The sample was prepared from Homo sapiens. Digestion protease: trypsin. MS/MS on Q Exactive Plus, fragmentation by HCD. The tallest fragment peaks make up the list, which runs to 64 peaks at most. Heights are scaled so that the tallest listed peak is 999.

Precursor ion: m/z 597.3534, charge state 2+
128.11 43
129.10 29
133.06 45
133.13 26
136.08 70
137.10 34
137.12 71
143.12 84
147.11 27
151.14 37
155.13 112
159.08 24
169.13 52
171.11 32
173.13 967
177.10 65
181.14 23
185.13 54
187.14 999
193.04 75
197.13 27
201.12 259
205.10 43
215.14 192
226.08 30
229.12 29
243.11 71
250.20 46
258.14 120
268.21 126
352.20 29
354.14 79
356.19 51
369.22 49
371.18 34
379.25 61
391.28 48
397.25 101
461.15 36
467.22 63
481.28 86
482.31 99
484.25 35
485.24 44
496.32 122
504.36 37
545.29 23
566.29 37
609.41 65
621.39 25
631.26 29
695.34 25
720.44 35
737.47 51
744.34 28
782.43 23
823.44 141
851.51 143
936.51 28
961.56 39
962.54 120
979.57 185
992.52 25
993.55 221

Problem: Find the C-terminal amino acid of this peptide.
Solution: K, that is, lysine.

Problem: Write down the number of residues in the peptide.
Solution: The peptide is 10 residues long.

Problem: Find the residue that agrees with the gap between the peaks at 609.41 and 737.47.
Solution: Spacing 128.06 -> glutamine (Q), residue mass 128.06.

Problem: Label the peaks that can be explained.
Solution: 155.13 (y1), 268.21 (y2), 397.25 (y3), 496.32 (y4), 609.41 (y5), 737.47 (y6), 851.51 (y7), 979.57 (y8), 215.14 (b2), 137.12 (y1-H2O), 379.25 (y3-H2O), 720.44 (y6-NH3), 961.56 (y8-H2O), 962.54 (y8-NH3), 481.28 (y8-H2O^2), 197.13 (b2-H2O), 187.14 (a2), 201.12 (int(VE-CO)), 229.12 (int(VE)), 243.11 (int(QN)), 356.19 (int(LQN)), 484.25 (int(LQNQ))

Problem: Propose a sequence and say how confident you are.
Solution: TLQNQLVELK(+8) - 99%

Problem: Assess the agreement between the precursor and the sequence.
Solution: m/z calculated: 597.3526. Resulting error: +1.3 ppm.

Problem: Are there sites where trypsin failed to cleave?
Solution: No.

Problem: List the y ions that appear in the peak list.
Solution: y1, y2, y3, y4, y5, y6, y7 and y8.

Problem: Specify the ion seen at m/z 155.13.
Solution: It is y1 at m/z 155.13: the last residue (K), charge 1+.